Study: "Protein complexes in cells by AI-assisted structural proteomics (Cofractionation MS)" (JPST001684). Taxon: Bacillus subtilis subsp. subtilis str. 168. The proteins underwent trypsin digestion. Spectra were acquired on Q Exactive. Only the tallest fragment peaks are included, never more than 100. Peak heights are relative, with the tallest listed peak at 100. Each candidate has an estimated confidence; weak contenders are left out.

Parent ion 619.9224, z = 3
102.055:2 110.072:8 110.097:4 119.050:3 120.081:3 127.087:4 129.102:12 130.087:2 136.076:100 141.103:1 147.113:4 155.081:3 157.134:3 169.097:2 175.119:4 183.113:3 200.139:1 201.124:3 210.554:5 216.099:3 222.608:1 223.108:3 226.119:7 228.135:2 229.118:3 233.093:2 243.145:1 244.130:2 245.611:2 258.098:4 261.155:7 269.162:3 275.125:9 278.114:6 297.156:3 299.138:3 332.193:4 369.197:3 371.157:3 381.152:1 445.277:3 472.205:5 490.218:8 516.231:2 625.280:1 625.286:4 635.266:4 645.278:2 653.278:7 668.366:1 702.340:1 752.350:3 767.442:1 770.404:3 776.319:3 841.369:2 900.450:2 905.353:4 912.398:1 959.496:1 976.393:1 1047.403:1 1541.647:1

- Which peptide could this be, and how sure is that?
  #1 GGYYSEGPAAEMEM(ox)GHR (confident)

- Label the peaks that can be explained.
  102.055 → E immonium
110.072 → H immonium
127.087 → int. GP-28
136.076 → Y immonium
141.103 → int. PA-28
155.081 → int. GP
169.097 → int. PA
175.119 → y1
226.119 → int. GPA
278.114 → b3
297.156 → int. GPAA
369.197 → y3
371.157 → int. SEGP
516.231 → y4
645.278 → y5
776.319 → y6
905.353 → y7
912.398 → y8-64
976.393 → y8

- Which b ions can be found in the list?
  b3.

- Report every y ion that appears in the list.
  y1, y3, y4, y5, y6, y7 and y8.

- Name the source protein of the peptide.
  FMN-dependent NADH:quinone oxidoreductase 2 (azoR2, O32224), residues 148 to 164.

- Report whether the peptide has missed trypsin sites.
  No missed cleavages.